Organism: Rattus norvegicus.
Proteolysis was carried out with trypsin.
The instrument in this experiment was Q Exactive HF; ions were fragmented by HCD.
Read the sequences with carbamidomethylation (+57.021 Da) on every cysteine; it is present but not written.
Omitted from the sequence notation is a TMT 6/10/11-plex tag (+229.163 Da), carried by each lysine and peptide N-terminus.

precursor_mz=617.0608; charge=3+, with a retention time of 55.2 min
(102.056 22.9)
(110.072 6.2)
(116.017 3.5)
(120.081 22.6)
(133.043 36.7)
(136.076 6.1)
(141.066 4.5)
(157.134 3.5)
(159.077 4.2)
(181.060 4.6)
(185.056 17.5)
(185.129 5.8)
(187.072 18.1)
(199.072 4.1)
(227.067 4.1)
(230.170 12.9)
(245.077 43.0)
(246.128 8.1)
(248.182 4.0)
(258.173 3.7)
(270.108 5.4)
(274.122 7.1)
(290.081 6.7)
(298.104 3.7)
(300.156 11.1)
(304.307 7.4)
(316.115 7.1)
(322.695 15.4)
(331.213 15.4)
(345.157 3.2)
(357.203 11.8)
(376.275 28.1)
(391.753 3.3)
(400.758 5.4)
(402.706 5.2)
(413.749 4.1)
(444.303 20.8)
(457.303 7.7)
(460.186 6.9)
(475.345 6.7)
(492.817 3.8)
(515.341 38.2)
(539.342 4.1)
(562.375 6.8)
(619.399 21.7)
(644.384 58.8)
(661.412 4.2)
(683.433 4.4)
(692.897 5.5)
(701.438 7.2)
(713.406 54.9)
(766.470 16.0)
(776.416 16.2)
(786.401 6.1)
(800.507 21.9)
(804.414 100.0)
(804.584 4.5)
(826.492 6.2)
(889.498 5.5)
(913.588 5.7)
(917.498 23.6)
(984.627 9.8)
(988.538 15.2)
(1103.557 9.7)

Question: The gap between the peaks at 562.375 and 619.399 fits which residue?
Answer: A difference of 57.024 is observed; it matches glycine (G), residue mass 57.021.

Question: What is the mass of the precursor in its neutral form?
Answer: 1848.161 Da, the result of (m/z minus 1.00728) times 3.

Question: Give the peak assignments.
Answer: 376.275 y(1), 475.345 y(2), 562.375 y(3), 619.399 y(4), 766.470 y(5), 701.438 b(5), 800.507 b(6), 913.588 b(7), 984.627 b(8), 683.433 b(5)-H2O, 120.081 Imm-F, 230.170 tag ion

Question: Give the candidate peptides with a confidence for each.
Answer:
- LVTGTVLAVFGSVK: 98%

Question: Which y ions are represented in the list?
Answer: y1, y2, y3, y4 and y5.

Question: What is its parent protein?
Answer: DNA polymerase delta subunit 2 (Pold2, Q6AXY4), residues 153 to 166.

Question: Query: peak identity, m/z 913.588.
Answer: Peak at m/z 913.588, assigned b(7): the first 7 residues (LVTGTVL), charge 1+.

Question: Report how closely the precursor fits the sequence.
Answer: Expected m/z 617.0569; deviation +6.2 ppm.